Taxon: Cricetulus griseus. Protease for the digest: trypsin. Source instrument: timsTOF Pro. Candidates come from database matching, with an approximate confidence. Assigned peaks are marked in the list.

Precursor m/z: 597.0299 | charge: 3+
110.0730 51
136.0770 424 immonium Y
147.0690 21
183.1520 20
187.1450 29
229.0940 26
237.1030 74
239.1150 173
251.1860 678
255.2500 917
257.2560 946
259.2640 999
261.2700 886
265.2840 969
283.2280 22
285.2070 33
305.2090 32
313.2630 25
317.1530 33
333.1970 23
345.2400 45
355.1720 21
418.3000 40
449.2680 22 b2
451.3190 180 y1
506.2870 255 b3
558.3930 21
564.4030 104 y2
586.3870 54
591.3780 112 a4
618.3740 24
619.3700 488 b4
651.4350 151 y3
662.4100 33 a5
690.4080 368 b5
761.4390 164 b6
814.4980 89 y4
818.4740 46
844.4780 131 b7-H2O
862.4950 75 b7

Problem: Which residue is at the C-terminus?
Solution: Lysine, symbol K.

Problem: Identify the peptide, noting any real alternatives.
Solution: {"(tmtpro)-GSGLAATLYSLK(tmtpro)": "99%"}

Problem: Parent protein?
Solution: Hydroxymethylglutaryl-CoA synthase, cytoplasmic (HMGCS1, P13704), residues 376 to 387; the same sequence is also encoded elsewhere (other genes: 1).